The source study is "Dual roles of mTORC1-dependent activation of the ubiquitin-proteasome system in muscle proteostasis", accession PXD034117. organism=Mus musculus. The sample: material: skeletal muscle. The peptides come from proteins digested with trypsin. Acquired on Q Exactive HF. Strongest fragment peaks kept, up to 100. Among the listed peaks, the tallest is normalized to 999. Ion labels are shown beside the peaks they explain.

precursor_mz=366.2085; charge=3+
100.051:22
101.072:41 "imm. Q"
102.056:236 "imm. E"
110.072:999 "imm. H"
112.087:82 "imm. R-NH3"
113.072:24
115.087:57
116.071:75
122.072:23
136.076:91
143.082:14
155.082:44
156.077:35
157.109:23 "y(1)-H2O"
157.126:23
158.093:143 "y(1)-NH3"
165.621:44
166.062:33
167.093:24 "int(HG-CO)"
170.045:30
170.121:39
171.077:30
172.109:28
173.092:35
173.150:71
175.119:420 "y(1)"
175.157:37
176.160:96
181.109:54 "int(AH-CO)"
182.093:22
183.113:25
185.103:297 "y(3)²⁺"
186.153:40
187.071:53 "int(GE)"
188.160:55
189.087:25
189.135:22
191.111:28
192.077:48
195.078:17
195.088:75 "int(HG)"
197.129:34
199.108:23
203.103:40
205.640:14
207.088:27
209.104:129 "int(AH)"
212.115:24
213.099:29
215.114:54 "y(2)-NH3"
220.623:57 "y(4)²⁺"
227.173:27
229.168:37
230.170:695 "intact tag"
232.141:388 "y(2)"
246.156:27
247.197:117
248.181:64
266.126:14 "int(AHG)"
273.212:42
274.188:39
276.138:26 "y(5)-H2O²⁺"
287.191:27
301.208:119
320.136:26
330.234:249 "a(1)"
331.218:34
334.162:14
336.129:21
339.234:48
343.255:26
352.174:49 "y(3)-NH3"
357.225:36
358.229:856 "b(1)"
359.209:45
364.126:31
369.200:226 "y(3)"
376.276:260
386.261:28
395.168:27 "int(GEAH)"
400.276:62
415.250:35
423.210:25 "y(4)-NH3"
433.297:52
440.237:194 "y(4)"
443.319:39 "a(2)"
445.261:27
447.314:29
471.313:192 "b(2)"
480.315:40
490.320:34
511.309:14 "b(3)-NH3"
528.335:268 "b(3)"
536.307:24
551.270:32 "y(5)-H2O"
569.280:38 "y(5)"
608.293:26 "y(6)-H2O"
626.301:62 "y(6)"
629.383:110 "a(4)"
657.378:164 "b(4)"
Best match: (tmt)-QLGEAHGR - high, 99%
Formula: C43[13C]4H78N15[15N]O14
Precursor error: +4.4 ppm
Intensity explained: 70%
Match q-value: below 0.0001
Source protein: Early endosome antigen 1 (Eea1, Q8BL66)
Protein positions: 429-436
Protein's organism: Mus musculus